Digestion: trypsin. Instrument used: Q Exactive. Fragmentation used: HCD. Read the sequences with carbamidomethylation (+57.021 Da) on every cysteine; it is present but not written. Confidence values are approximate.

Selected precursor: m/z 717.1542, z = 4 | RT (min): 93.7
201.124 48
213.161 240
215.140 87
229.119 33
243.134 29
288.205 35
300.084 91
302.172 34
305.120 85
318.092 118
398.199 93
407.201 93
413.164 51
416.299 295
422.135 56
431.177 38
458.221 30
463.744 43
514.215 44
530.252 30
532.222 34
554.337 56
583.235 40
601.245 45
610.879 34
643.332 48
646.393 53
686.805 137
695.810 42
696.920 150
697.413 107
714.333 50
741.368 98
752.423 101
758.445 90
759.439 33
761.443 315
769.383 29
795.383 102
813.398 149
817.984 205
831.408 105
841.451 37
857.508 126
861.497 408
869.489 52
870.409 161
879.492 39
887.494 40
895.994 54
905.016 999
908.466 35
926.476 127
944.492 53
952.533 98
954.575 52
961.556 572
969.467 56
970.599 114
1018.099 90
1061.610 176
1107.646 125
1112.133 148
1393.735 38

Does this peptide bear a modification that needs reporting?
None.

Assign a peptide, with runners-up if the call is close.
LVDDSLTSILSSLETALHLVNLDLRK
How sure: firm

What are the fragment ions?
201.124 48 int. SL
213.161 240 b2
215.140 87 int. LT
229.119 33 int. LD
243.134 29 int. LE
288.205 35 unknown
300.084 91 int. DDS-H2O
302.172 34 int. SLT
305.120 85 unknown
318.092 118 int. DDS
398.199 93 unknown
407.201 93 unknown
413.164 51 unknown
416.299 295 y3
422.135 56 unknown
431.177 38 int. DDSL
458.221 30 unknown
463.744 43 unknown
514.215 44 unknown
530.252 30 b5
532.222 34 unknown
554.337 56 y9++
583.235 40 unknown
601.245 45 unknown
610.879 34 y10++
643.332 48 b6
646.393 53 y11++
686.805 137 unknown
695.810 42 unknown
696.920 150 y12++
697.413 107 unknown
714.333 50 unknown
741.368 98 unknown
752.423 101 y13-H2O++
758.445 90 y6
759.439 33 unknown
761.443 315 y13++
769.383 29 unknown
795.383 102 unknown
813.398 149 b8-H2O
817.984 205 y14++
831.408 105 b8
841.451 37 unknown
857.508 126 y7
861.497 408 y15++
869.489 52 unknown
870.409 161 unknown
879.492 39 unknown
887.494 40 unknown
895.994 54 y16-H2O++
905.016 999 y16++
908.466 35 unknown
926.476 127 b9-H2O
944.492 53 b9
952.533 98 unknown
954.575 52 unknown
961.556 572 y17++
969.467 56 unknown
970.599 114 y8
1018.099 90 y18++
1061.610 176 y19++
1107.646 125 y9
1112.133 148 y20++
1393.735 38 unknown

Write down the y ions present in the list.
y3, y6, y7, y8, y9, y10, y11, y12, y13, y14, y15, y16, y17, y18, y19 and y20.

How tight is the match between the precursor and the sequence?
We calculate m/z 717.1537, so the error is +0.6 ppm.

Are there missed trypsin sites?
1 left uncut: after R25.

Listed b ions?
b2, b5, b6, b8 and b9.